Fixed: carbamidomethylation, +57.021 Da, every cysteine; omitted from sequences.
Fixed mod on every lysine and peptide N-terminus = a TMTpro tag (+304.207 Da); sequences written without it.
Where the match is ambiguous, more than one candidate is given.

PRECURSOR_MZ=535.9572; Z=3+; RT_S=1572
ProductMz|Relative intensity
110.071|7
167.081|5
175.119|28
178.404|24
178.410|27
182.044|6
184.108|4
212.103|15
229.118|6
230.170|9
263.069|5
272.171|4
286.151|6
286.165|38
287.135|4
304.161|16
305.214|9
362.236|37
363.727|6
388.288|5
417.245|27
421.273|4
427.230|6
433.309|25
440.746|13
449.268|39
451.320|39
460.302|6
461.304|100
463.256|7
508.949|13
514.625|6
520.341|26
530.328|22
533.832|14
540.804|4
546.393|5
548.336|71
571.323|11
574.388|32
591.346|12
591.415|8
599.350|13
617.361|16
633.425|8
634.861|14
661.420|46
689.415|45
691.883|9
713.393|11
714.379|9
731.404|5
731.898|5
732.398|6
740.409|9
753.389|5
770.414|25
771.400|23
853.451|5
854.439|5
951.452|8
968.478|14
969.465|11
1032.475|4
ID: no confident match
Measured neutral mass: 1604.850 Da

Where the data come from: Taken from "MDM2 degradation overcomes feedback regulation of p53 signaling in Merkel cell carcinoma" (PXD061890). Origin (species): Homo sapiens. The protease here was trypsin. Which instrument and fragmentation? Orbitrap Fusion Lumos and HCD.